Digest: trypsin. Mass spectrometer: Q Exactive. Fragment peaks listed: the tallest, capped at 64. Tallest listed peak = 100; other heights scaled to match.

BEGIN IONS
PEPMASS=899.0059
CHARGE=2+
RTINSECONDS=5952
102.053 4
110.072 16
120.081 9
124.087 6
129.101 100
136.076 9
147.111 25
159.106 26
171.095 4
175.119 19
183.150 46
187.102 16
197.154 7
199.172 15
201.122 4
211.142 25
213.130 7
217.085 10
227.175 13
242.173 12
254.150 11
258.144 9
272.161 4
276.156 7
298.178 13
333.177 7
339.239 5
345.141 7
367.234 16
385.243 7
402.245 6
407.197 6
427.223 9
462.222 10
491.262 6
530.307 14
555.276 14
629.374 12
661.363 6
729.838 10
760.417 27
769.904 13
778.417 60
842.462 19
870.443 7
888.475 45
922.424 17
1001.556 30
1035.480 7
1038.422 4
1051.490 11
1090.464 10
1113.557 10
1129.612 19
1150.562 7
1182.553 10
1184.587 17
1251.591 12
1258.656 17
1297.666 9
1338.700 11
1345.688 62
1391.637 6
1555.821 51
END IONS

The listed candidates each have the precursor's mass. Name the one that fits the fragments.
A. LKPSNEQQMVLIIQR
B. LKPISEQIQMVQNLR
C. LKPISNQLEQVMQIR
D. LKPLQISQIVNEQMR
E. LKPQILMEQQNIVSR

B

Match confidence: 0.99
Annotated peaks:
- y1, 175.119
- PIS internal, 298.178
- b3, 339.239
- SEQ internal, 345.141
- y3, 402.245
- y4, 530.307
- PISEQ internal, 555.276
- y5, 629.374
- y6, 760.417
- y13-NH3(2+), 769.904
- y13(2+), 778.417
- y14(2+), 842.462
- y7, 888.475
- y8, 1001.556
- y9, 1129.612
- y10, 1258.656
- y11, 1345.688
- y13, 1555.821